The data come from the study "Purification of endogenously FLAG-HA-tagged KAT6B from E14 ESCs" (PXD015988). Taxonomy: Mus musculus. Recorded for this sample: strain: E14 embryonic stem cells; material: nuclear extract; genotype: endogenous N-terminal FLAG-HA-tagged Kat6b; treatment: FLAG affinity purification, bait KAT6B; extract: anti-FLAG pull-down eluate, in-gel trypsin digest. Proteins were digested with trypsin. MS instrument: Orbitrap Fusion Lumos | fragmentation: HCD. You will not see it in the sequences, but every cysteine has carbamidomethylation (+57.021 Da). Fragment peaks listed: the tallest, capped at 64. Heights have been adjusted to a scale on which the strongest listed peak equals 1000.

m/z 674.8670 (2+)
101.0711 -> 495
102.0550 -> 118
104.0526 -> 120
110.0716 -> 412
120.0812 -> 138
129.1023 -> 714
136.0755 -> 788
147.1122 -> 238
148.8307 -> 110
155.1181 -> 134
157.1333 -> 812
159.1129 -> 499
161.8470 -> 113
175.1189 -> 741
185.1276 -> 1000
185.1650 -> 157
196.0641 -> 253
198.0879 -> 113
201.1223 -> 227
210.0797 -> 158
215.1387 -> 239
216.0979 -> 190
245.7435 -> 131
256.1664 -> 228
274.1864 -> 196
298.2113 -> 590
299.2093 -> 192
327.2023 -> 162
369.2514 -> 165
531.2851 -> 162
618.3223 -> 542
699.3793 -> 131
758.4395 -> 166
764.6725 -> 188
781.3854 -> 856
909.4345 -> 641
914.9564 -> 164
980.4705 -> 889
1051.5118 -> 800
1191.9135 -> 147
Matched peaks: 175.1189 y1 +R | 274.1864 y2 +V | 531.2851 y5 +GAQ[+0.9840] | 618.3223 y6 +S | 781.3854 y7 +Y | 909.4345 y8 +Q | 980.4705 y9 +A | 1051.5118 y10 +A | 185.1276 b2 +AL | 298.2113 b3 +I | 369.2514 b4 +A | 157.1333 a2 | 198.0879 int(SGA-18) | 216.0979 int(SGA) | 256.1664 int(IAA) | 101.0711 Q immonium | 136.0755 Y immonium
Call: ALIAAQYSGAQ[+0.9840]VR 95%
PTMs: deamidation on Q11 | Matched intensity: 65% | Cleavages seen: 9 of 12 | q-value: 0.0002 | Protein match: Elongation factor 1-gamma (Eef1g, Q9D8N0) | Species: Mus musculus | Neutral mass: 1347.719 Da | Order not fixed by the main ion series: A1-L2, G9-Q11